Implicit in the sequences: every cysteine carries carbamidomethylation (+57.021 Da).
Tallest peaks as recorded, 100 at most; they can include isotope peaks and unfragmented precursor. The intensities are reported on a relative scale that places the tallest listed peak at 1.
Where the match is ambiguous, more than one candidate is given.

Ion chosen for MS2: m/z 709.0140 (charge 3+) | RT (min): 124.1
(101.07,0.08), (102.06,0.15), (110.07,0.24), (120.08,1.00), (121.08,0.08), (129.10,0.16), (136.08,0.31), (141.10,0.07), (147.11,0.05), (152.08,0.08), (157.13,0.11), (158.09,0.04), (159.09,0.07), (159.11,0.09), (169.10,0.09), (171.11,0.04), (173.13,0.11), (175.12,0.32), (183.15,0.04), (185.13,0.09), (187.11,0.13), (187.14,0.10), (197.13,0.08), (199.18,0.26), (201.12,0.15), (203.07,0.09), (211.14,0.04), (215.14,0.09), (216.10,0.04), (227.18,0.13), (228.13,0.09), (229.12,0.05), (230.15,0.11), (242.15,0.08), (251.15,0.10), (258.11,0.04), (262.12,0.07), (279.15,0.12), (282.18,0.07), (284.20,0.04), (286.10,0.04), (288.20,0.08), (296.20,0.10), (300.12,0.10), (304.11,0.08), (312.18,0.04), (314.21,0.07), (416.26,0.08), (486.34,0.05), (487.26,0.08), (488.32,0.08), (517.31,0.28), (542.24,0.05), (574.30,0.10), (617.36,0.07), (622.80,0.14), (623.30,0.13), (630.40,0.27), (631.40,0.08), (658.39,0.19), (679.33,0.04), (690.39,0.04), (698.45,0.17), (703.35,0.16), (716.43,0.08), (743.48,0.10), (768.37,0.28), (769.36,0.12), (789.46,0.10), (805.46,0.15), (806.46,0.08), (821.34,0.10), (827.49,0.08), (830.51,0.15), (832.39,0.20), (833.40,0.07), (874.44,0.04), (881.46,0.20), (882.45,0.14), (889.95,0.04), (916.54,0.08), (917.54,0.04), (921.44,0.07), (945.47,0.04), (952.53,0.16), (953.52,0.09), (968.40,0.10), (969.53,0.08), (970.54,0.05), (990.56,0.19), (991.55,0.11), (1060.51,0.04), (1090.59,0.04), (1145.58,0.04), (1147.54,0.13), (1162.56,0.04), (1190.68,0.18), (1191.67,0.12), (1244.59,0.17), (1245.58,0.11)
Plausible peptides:
  [+42.0106]-HVINFDLPSDIEEYVHR, probability 0.70
  other, probability 0.30
Measured neutral mass: 2124.020 Da
Assignments:
120.08: Imm-F
175.12: y1
136.08: Imm-Y
768.37: b6
110.07: Imm-H
881.46: b7
832.39: y6
1244.59: y10
703.35: y5
102.06: Imm-E
622.80: y10++
882.45: b7 isotope
623.30: y10++ isotope
1147.54: y9
279.15: b2
769.36: b6 isotope
300.12: int(PSD)
574.30: y4
251.15: a2
152.08: a1
121.08: Imm-F isotope
833.40: y6 isotope
542.24: int(PSDIE)
1162.56: b10-H2O
679.33: y11++
945.47: y7
1060.51: y8
312.18: y2
158.09: y1-NH3

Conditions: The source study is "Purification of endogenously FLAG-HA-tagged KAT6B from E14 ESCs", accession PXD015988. Source species: Mus musculus. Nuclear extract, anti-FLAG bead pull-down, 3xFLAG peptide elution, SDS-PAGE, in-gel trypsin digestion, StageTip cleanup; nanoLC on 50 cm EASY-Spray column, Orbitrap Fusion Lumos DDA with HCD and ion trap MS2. Conditions of this sample: strain: E14 embryonic stem cells; material: nuclear extract; genotype: endogenous N-terminal FLAG-HA-tagged Kat6b; treatment: FLAG affinity purification, bait KAT6B; extract: anti-FLAG pull-down eluate, in-gel trypsin digest. For digestion, trypsin was used. Tandem mass spectra were obtained on Orbitrap Fusion Lumos by means of HCD fragmentation.